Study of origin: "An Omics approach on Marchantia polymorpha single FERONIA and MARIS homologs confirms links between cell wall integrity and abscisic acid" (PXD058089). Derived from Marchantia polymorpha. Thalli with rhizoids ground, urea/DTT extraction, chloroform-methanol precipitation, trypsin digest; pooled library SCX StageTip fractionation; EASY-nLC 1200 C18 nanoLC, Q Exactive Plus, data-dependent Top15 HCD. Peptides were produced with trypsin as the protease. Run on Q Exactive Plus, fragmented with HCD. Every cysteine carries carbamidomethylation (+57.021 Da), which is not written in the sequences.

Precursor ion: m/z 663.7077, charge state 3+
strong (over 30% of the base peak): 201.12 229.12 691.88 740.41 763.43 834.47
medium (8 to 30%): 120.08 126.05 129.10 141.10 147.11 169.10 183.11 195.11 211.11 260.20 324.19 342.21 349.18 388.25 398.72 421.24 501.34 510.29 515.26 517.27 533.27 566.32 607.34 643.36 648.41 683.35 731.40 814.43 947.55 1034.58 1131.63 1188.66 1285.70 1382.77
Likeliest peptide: EVLPAPPPGPSLADFLQLK
Estimated probability: 0.99
Not ruled out: -
Mods: none
Calculated monoisotopic mass: 1988.0983 Da
Precursor error: +1.5 ppm
Explained intensity: 93%
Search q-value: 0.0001
From protein: GYF domain-containing protein (AXG93_1962s1710, A0A176WEG7)
Organism: Marchantia polymorpha
Peak assignments: F immonium (120.08), y1-H2O (129.10), PA-CO internal (141.10), y1 (147.11), PA internal (169.10), PP internal (195.11), a2 (201.12), b2-H2O (211.11), b2 (229.12), y2 (260.20), b3-H2O (324.19), b3 (342.21), PPPG internal (349.18), y3 (388.25), b4-H2O (421.24), y4 (501.34), b5 (510.29), PAPPPG internal (517.27), PPPGPS internal (533.27), y10 2+ (566.32), b6 (607.34), y12 2+ (643.36), y5 (648.41), y13 2+ (691.88), y14-H2O 2+ (731.40), y14 2+ (740.41), y6 (763.43), y7 (834.47), y8 (947.55), y9 (1034.58), y10 (1131.63), y11 (1188.66), y12 (1285.70), y13 (1382.77)